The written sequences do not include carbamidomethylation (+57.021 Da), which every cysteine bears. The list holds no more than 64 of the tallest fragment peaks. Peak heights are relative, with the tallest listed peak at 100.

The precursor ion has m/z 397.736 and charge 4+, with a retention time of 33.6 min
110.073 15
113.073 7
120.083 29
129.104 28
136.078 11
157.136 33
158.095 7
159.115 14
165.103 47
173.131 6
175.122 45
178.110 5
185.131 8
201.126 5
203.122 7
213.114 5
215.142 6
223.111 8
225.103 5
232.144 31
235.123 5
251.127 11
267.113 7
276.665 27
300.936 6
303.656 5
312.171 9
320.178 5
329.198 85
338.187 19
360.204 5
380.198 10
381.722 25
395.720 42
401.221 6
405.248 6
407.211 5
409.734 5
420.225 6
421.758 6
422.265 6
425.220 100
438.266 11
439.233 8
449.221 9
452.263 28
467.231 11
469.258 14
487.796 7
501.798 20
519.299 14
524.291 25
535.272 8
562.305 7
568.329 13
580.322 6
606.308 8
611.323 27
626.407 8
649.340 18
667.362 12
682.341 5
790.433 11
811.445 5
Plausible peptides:
#1 ALKDQPHIVVGTPGR - confident, 99%
PTMs: none | Explained intensity: 41% | Bonds covered: 7 of 14 | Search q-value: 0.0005 | Taxon: Carnobacterium divergens | Precursor neutral mass: 1586.915 Da | Stretches of unproven order: A1-L2, K3-H7, V10-T12
Peak annotations: y1 at 175.122 | y2 at 232.144 | y3 at 329.198 | y3²⁺ at 165.103 | b2 at 185.131 | b7 at 790.433 | b7²⁺ at 395.720 | b8²⁺ at 452.263 | b9²⁺ at 501.798 | y1-NH3 at 158.095 | y3-NH3 at 312.171 | y5-H2O at 469.258 | y6-H2O at 568.329 | a2 at 157.136 | int PH at 235.123 | H immonium at 110.073

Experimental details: Recorded for this sample: material: bacterial cells; medium: meat simulation medium; time: exponential growth phase. The peptides come from proteins digested with trypsin. Acquisition: HCD on Q Exactive HF-X.